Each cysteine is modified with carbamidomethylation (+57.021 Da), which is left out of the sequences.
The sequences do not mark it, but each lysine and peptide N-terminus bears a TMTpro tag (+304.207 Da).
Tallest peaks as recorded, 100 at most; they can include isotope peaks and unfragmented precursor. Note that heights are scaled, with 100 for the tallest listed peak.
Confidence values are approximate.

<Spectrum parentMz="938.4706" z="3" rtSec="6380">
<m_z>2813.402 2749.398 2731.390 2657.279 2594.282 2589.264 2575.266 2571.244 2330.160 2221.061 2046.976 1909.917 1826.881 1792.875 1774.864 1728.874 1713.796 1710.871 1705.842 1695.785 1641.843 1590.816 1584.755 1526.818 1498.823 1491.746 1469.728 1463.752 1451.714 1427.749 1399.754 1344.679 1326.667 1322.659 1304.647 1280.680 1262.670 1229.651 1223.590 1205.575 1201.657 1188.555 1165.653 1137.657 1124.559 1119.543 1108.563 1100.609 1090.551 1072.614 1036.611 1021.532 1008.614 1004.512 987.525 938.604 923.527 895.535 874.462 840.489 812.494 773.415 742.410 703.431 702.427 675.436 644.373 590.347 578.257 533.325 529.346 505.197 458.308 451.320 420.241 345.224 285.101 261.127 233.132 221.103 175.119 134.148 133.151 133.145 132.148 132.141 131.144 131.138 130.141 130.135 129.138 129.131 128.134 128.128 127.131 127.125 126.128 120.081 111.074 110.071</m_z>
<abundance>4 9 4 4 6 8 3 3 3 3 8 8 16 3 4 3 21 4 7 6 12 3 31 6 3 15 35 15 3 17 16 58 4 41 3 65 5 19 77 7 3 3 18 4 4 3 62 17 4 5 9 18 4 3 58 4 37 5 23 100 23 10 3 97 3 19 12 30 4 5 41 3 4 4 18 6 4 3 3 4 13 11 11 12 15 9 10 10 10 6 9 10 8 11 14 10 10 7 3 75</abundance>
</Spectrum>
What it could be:
- DLGLHM(+15.99)LEDFVDSFTEDALGLR (confidence 0.99)
Precursor error: -0.5 ppm; Backbone bonds with an ion: 20 of 21; Protein's organism: Rattus norvegicus; Precursor neutral mass: 2812.390 Da
Marked peaks: H immonium = 110.071, H immonium M+1 = 111.074, F immonium = 120.081, tag reporter = 126.128, tag reporter = 127.125, tag reporter = 127.131, tag reporter = 128.128, tag reporter = 128.134, tag reporter = 129.131, tag reporter = 129.138, tag reporter = 130.135, tag reporter = 130.141, tag reporter = 131.138, tag reporter = 131.144, tag reporter = 132.141, tag reporter = 132.148, tag reporter = 133.145, tag reporter = 133.151, tag reporter = 134.148, y1 = 175.119, internal-M(+15.99)L-CO = 233.132, internal-M(+15.99)L = 261.127, internal-HM(+15.99) = 285.101, y3 = 345.224, b1 = 420.241, y4 = 458.308, internal-M(+15.99)LED = 505.197, y5 = 529.346, b2 = 533.325, b3 = 590.347, y6 = 644.373, a4 = 675.436, b4 = 703.431, y7 = 773.415, a5 = 812.494, b5 = 840.489, y8 = 874.462, b6-CH4SO = 923.527, b6 = 987.525, y9-NH3 = 1004.512, y9 = 1021.532, b7-CH4SO = 1036.611, a7 = 1072.614, y10-H2O = 1090.551, b7 = 1100.609, y10 = 1108.563, b8-CH4SO = 1165.653, a8 = 1201.657, y11-H2O = 1205.575, y11 = 1223.590, b8 = 1229.651, b9-CH4SO = 1280.680, y12-H2O = 1304.647, y12 = 1322.659, b9-H2O = 1326.667, b9 = 1344.679, b10-CH4SO = 1427.749, y13-H2O = 1451.714, a10 = 1463.752, y13 = 1469.728, b10 = 1491.746, b11-CH4SO = 1526.818, y14 = 1584.755, b11 = 1590.816, b12-CH4SO = 1641.843, y15-H2O = 1695.785, b12 = 1705.842, y15 = 1713.796, b13-CH4SO = 1728.874, b13-H2O = 1774.864, b13 = 1792.875, y16 = 1826.881, y17-CH4SO = 1909.917, y18-CH4SO = 2046.976, b17-CH4SO = 2221.061, y21-CH4SO = 2330.160, parent = 2813.402

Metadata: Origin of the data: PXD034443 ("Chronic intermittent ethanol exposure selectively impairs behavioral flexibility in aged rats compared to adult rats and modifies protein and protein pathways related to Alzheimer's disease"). The sample was taken from Rattus norvegicus. The sample: material: hippocampus; time: young adult (8 weeks old at start); tmt mix: ethanol gavage and water gavage rats; fraction: 24. Protease for the digest: trypsin. Data were collected on Q Exactive HF.